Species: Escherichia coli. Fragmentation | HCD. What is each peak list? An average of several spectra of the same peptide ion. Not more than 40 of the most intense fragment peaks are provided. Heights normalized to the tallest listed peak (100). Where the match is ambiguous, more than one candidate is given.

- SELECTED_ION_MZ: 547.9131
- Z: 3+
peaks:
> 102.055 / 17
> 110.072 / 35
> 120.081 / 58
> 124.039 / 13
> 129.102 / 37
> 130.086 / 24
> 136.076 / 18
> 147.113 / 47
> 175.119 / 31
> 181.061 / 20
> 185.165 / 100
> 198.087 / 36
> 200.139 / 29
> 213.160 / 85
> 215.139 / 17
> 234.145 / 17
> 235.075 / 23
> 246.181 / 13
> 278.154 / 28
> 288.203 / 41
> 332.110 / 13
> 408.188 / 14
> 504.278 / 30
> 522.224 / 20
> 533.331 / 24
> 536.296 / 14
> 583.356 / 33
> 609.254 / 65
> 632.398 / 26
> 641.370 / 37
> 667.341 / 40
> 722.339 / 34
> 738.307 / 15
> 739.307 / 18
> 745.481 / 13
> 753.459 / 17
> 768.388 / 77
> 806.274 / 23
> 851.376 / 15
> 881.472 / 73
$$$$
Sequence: (cam)-NLNMNFELSDEMK [possible]; else NLNM(cam)NFELSDEMK [possible]
Same sequence; the site is what is uncertain.
Peak assignments for the leading candidate:
y1 +K 147.113
y2 +M 278.154
y4 +DE 522.224
y5 +S 609.254
y6 +L 722.339
y7 +E 851.376
y1-H2O 129.102
y1-NH3 130.086
SDE internal 332.110
imm E 102.055
imm F 120.081